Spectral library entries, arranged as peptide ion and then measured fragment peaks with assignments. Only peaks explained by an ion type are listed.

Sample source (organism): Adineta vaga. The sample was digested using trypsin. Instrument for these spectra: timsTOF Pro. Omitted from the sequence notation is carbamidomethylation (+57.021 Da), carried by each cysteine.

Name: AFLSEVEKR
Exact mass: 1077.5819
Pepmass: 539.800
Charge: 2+
mass  relative abundance (%)  Annotation
219.112  2  b2
303.214  9  y2
332.197  3  b3
374.206  5  y6++
414.244  1  y3-H2O
415.231  1  y3-NH3
419.231  1  b4
421.745  1  y7-H2O++
430.747  8  y7++
432.257  8  y3
504.280  5  y8++
514.302  1  y4-NH3
531.326  19  y4
548.273  2  b5
642.362  2  y5-H2O
643.341  2  y5-NH3
660.369  24  y5
729.390  4  y6-H2O
730.378  7  y6-NH3
747.400  100  y6
842.474  5  y7-H2O
843.465  7  y7-NH3
860.485  57  y7
1007.552  3  y8
END
Match confidence: firm

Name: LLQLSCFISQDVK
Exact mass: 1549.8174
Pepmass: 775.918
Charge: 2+
mass  relative abundance (%)  Annotation
355.235  61  b3
361.210  14  y3
395.139  18  internal SCF
468.320  17  b4
472.241  7  y4-NH3
489.267  13  y4
508.226  12  internal LSCF
537.342  9  b5-H2O
555.349  8  b5
576.299  86  y5
653.828  61  y11-H2O++
662.833  25  y11++
689.382  54  y6
710.858  6  y12-NH3++
715.385  8  b6
719.372  16  y12++
836.452  53  y7
947.544  6  a8
975.534  6  b8
976.541  6  b8 13C
996.485  43  y8
1083.513  100  y9
1196.600  56  y10
1324.658  19  y11
END
Match confidence: firm

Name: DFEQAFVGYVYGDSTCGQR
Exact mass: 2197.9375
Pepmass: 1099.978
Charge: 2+
mass  relative abundance (%)  Annotation
360.201  14  y3
392.145  8  b3
563.248  8  a5
573.232  9  b5-H2O
574.219  12  b5-NH3
591.241  88  b5
621.274  12  y5
708.315  27  y6
710.315  21  a6
738.311  100  b6
809.383  8  a7
819.372  9  b7-H2O
823.336  11  y7
837.379  98  b7
880.357  63  y8
894.399  27  b8
904.411  11  y16++
904.910  14  y16++ 13C
1043.421  69  y9
1057.468  27  b9
1090.968  9  p-H2O++
1091.470  14  p-NH3++
1142.493  35  y10
1156.532  26  b10
1305.556  11  y11
1362.572  47  y12
1461.641  14  y13
END
Match confidence: firm

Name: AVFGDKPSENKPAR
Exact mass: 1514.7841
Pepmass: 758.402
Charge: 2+
mass  relative abundance (%)  Annotation
320.127  7  internal FGD
448.220  21  internal FGDK
490.232  11  b5
513.790  30  y9++
585.346  9  y5
599.813  25  y11++
618.325  18  b6
673.349  50  y12++
673.849  53  y12++ 13C
714.387  12  y6
749.395  8  p-H2O++
749.890  16  p-NH3++
801.422  10  y7
898.476  100  y8
931.464  3  b9
1026.568  17  y9
END
Match confidence: firm